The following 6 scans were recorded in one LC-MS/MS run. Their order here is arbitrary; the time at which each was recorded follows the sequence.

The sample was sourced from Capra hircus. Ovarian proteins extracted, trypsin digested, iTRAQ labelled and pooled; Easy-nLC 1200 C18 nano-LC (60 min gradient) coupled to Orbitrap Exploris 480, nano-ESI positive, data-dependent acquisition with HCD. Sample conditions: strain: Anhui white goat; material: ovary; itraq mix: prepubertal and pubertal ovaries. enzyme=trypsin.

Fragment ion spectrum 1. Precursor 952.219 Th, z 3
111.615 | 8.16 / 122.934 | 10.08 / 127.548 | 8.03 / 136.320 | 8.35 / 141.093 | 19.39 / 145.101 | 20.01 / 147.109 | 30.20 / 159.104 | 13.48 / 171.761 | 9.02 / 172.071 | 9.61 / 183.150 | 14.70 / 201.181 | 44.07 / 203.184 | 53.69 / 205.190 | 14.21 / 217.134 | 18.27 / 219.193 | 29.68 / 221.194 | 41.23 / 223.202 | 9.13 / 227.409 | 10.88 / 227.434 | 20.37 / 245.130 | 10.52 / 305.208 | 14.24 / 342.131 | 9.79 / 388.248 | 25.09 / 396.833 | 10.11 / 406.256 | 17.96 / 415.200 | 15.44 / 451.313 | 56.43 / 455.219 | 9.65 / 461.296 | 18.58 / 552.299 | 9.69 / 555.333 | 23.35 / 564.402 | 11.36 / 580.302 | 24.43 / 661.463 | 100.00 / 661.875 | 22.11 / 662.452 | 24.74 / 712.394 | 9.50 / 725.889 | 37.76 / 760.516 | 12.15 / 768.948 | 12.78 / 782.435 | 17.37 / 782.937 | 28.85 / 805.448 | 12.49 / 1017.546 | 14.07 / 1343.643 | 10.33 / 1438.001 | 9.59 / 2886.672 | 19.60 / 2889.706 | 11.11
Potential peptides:
1) (itraq8)-TC(pam)PK(itraq8)PDELPFSTVVPLK(itraq8) [0.90]
Interpreted peaks: 305.21: intact tag, 406.26: b1, 451.31: y1, 552.30: a2, 555.33: b4^2, 564.40: y2, 580.30: b2, 661.46: y3, 725.89: b7^2, 760.52: y4, 782.44: b8^2, 782.94: b8^2 M+1
tR = 49.6 min

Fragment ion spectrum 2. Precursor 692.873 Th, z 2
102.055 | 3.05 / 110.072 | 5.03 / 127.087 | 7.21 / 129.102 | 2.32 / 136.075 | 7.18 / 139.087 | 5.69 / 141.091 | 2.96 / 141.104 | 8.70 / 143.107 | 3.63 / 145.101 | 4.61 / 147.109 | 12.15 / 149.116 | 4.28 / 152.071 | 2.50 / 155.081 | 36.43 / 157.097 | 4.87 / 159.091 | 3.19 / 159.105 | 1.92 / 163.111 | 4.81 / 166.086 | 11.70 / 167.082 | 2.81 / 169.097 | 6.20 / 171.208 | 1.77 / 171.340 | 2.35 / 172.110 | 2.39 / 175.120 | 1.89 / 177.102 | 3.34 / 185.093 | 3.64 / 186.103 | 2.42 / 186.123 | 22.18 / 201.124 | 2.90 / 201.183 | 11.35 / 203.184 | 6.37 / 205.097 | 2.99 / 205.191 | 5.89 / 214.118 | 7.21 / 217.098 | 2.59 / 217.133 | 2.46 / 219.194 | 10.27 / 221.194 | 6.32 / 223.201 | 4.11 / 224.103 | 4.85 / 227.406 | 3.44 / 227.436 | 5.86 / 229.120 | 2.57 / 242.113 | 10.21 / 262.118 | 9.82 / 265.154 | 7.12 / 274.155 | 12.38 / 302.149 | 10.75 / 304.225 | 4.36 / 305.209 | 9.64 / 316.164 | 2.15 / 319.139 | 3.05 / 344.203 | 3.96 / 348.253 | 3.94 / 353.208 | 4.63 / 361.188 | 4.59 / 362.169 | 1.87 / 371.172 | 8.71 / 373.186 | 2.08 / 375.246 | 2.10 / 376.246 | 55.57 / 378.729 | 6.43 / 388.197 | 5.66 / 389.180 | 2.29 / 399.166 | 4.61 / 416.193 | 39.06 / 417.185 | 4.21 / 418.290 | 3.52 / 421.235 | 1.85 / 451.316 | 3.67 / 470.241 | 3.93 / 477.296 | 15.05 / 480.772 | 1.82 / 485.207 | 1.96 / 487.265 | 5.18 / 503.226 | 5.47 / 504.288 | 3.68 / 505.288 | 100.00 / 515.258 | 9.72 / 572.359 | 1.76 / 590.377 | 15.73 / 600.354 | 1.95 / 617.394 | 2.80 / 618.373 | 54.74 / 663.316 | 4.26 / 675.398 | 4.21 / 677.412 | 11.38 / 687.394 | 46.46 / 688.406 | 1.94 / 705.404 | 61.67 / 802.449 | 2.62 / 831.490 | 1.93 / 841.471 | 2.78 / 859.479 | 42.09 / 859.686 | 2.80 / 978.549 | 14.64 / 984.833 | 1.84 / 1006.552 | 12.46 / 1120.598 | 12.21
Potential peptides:
1) (itraq8)-AEISPGFNVF [0.99]
Interpreted peaks: 102.06: immonium E, 127.09: int PG-CO, 155.08: int PG, 157.10: int SP-CO, 166.09: y1, 167.08: int SP-H2O, 177.10: int GF-CO, 185.09: int SP, 186.12: int NV-CO, 201.12: int IS, 205.10: int GF, 214.12: int NV, 224.10: int SPG-H2O, 242.11: int SPG, 262.12: int FN, 265.15: y2, 302.15: int PGF, 305.21: intact tag, 319.14: int GFN, 348.25: a1, 361.19: y3-H2O, 362.17: y3-NH3, 376.25: b1, 389.18: int SPGF, 416.19: int PGFN, 477.30: a2, 505.29: b2, 515.26: int PGFNV, 590.38: a3, 600.35: b3-H2O, 618.37: b3, 663.32: y6-NH3, 677.41: a4, 687.39: b4-H2O, 705.40: b4, 802.45: b5, 841.47: b6-H2O, 859.48: b6, 978.55: a7, 1006.55: b7, 1120.60: b8
tR = 56.4 min

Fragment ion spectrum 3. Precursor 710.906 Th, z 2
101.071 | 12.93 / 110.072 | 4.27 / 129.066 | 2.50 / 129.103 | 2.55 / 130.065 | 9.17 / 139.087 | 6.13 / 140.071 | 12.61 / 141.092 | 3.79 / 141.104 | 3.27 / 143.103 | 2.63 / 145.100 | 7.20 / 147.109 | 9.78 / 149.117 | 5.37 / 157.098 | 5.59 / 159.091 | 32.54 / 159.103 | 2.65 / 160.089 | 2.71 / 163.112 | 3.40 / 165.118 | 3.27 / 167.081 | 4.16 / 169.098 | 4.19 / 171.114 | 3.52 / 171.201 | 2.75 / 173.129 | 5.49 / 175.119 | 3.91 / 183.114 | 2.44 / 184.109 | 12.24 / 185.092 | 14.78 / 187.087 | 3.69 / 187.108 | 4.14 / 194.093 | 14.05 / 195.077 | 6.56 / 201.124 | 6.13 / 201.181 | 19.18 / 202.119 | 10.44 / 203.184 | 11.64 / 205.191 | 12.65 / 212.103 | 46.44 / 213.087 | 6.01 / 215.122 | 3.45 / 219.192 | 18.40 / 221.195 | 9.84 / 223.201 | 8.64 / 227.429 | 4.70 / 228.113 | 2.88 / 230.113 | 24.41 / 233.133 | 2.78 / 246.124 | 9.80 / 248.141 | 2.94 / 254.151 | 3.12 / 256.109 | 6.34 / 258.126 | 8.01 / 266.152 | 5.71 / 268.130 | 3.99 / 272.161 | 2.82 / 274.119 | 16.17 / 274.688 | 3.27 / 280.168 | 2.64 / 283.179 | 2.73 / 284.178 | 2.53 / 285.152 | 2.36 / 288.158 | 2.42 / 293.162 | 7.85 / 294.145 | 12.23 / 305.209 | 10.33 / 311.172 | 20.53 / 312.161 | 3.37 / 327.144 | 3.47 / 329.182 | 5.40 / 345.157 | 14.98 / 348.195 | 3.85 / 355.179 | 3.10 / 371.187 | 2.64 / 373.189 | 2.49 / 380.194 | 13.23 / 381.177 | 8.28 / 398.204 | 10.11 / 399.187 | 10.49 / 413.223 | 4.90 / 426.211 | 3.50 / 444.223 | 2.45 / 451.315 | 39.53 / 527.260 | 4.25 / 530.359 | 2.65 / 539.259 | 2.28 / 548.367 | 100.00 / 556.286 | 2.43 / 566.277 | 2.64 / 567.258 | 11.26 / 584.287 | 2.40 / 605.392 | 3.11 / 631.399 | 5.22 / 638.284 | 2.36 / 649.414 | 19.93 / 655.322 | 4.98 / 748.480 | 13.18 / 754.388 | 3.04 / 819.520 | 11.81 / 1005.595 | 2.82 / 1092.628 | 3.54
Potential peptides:
1) QTVSWAVTPK(itraq8) [0.99]
Interpreted peaks: 101.07: a1, 159.09: immonium W, 187.11: int VS, 202.12: a2, 212.10: b2-H2O, 213.09: b2-NH3, 230.11: b2, 246.12: int SW-CO, 274.12: int SW, 305.21: intact tag, 311.17: b3-H2O, 329.18: b3, 398.20: b4-H2O, 399.19: b4-NH3, 444.22: int VSWA, 451.32: y1, 530.36: y2-H2O, 548.37: y2, 631.40: y3-H2O, 649.41: y3, 655.32: b6-H2O, 748.48: y4, 754.39: b7-H2O, 819.52: y5, 1005.60: y6, 1092.63: y7
tR = 36.9 min

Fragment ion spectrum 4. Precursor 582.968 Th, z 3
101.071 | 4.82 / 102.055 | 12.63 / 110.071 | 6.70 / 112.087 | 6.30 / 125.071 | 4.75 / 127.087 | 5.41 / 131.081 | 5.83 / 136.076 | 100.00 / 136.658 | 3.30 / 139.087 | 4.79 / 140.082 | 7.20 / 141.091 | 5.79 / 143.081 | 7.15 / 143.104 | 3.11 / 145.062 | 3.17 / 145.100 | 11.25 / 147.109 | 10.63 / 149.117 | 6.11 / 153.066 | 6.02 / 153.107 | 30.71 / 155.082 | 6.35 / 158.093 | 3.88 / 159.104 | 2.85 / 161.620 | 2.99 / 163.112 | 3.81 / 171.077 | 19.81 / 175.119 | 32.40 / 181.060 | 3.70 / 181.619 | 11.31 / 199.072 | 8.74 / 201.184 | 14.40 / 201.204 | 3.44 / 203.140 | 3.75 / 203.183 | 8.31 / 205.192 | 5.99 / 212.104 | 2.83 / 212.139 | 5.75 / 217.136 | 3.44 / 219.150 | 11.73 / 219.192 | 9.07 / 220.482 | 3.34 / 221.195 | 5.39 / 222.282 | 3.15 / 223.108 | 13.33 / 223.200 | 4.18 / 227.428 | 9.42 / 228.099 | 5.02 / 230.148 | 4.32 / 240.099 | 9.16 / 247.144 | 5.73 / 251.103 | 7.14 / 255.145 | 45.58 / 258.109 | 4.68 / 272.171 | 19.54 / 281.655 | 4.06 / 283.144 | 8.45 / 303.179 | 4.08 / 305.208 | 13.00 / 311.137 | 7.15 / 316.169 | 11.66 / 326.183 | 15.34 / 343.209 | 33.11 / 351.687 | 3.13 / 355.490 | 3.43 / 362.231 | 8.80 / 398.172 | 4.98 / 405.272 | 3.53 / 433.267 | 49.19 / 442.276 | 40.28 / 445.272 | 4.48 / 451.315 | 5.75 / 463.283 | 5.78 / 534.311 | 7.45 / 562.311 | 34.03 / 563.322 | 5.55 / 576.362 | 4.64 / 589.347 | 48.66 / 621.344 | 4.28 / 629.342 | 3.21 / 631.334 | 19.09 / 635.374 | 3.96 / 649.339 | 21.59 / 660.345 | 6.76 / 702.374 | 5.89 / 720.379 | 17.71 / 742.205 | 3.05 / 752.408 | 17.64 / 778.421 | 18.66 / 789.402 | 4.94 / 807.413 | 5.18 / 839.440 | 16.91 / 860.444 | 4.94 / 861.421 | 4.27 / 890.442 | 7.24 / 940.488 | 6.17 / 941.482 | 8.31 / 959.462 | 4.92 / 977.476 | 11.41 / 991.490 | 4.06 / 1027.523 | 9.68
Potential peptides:
1) (itraq8)-QESASTSYFVAPR [0.99]
Interpreted peaks: 101.07: immonium Q, 102.06: immonium E, 112.09: immonium R-NH3, 136.08: immonium Y, 158.09: y1-NH3, 175.12: y1, 219.15: int FV-CO, 223.11: int SY-CO, 247.14: int FV, 251.10: int SY, 255.15: y2-NH3, 272.17: y2, 283.14: int YF-CO, 311.14: int YF, 326.18: y3-NH3, 343.21: y3, 398.17: int SYF, 405.27: a1, 433.27: b1, 442.28: y4, 562.31: b2, 589.35: y5, 621.34: a3, 631.33: b3-H2O, 649.34: b3, 702.37: b4-H2O, 720.38: b4, 752.41: y6, 789.40: b5-H2O, 807.41: b5, 839.44: y7, 940.49: y8, 977.48: b7-H2O, 1027.52: y9
tR = 35.6 min

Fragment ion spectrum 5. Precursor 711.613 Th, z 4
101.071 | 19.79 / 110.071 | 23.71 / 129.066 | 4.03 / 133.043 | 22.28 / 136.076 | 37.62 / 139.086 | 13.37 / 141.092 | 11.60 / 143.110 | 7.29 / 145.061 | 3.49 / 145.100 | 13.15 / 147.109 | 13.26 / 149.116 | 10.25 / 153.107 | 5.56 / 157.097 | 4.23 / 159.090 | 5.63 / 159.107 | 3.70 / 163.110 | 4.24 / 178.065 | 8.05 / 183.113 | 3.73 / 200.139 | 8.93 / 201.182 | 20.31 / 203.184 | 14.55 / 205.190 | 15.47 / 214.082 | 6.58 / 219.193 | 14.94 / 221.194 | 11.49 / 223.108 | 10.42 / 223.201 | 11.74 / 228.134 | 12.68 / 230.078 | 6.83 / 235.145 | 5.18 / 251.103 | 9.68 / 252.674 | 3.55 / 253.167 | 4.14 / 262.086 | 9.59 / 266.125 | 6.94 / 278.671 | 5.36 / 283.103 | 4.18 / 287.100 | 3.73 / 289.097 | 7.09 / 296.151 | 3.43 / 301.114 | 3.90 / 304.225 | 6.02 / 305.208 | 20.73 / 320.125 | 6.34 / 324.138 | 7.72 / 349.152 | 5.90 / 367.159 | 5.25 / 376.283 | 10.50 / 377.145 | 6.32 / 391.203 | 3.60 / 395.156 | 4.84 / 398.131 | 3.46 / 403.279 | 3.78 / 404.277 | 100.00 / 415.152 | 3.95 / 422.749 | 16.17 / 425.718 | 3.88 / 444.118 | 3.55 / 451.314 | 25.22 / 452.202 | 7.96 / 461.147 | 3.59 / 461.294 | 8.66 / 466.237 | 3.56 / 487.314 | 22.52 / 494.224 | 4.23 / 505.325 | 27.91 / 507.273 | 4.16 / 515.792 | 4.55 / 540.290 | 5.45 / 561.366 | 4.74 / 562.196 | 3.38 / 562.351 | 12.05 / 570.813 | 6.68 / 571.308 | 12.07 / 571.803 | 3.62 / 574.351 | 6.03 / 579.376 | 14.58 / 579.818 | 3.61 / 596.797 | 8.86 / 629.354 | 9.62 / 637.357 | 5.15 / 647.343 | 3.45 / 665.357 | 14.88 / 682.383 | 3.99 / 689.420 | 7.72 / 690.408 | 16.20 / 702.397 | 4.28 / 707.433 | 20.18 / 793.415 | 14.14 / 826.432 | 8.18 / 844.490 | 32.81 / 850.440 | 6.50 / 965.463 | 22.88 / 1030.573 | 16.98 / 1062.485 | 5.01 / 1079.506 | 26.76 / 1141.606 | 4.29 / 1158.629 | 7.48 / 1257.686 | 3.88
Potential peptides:
1) (itraq8)-VTC(cam)QGDNLGSSYVQWHQQK(itraq8) [0.99]
Interpreted peaks: 101.07: immonium Q, 110.07: immonium H, 133.04: immonium C(cam), 136.08: immonium Y, 145.06: int GS, 159.09: immonium W, 200.14: int NL-CO, 223.11: int SY-CO, 228.13: int NL, 230.08: int DN, 251.10: int SY, 262.09: int TC(cam), 266.13: int HQ, 287.10: int GDN, 289.10: int C(cam)Q, 301.11: int QGD, 376.28: a1, 395.16: int GSSY, 404.28: b1, 422.75: y4^2, 451.31: y1, 452.20: int QWH, 487.31: b2-H2O, 505.33: b2, 507.27: y5-NH3^2, 515.79: y5^2, 561.37: y2-H2O, 562.35: y2-NH3, 571.31: y6-NH3^2, 579.38: y2, 579.82: y6^2, 629.35: y7^2, 637.36: a3, 647.34: b3-H2O, 665.36: b3, 689.42: y3-H2O, 690.41: y3-NH3, 707.43: y3, 793.42: b4, 826.43: y11^2, 844.49: y4, 850.44: b5, 965.46: b6, 1030.57: y5, 1062.49: b7-NH3, 1079.51: b7, 1141.61: y6-NH3, 1158.63: y6, 1257.69: y7
tR = 37.0 min

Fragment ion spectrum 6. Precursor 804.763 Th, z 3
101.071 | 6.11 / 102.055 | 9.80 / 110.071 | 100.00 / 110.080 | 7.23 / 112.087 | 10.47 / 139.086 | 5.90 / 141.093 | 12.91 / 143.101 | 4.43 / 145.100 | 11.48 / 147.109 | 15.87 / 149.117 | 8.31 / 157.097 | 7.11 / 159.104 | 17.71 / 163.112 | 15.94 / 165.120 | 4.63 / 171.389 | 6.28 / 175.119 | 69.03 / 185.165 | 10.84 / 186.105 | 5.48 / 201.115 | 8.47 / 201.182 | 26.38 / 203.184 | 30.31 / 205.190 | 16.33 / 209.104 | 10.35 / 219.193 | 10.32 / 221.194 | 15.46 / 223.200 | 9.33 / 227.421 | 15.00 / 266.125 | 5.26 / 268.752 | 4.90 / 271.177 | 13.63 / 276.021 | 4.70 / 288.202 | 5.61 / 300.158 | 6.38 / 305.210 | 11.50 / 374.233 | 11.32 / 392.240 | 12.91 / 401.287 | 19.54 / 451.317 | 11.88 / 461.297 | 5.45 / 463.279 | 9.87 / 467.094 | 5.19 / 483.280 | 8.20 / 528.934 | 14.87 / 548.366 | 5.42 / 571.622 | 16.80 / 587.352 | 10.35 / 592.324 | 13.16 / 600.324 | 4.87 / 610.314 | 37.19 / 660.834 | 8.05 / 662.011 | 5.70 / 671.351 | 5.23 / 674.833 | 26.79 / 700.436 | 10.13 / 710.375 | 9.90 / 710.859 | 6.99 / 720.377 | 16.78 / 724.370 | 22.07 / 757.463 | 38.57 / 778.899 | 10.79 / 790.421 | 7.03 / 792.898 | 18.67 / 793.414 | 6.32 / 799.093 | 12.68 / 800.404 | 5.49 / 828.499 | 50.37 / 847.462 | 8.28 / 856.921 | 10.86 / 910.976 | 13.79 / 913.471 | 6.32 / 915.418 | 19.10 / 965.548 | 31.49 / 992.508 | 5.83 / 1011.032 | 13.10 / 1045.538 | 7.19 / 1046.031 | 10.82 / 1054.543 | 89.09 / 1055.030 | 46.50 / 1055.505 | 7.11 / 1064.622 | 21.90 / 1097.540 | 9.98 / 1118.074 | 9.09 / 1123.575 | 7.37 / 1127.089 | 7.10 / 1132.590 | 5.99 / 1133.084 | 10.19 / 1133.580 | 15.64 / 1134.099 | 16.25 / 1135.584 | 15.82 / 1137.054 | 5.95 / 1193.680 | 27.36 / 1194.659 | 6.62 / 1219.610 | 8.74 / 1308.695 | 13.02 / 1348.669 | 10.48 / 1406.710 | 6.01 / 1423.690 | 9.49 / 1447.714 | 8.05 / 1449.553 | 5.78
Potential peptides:
1) (itraq8)-SAEQLRDDEVHAGLGELLR [0.99]
Interpreted peaks: 101.07: immonium Q, 102.06: immonium E, 110.07: immonium H, 112.09: immonium R-NH3, 175.12: y1, 209.10: int HA, 266.13: int HAG, 271.18: y2-NH3, 288.20: y2, 305.21: intact tag, 392.24: b1, 401.29: y3, 463.28: b2, 483.28: y9^2, 587.35: y5, 592.32: b3, 610.31: b8^2, 674.83: b9^2, 700.44: y6, 720.38: b4, 724.37: b10^2, 757.46: y7, 790.42: y14^2, 792.90: b11^2, 799.09: p-NH3^3, 828.50: y8, 856.92: b13^2, 910.98: y16^2, 913.47: b14^2, 965.55: y9, 1011.03: y18^2, 1054.54: b17-NH3^2, 1064.62: y10, 1193.68: y11, 1219.61: b8, 1308.70: y12, 1348.67: b9, 1406.71: y13-NH3, 1423.69: y13, 1447.71: b10
tR = 43.5 min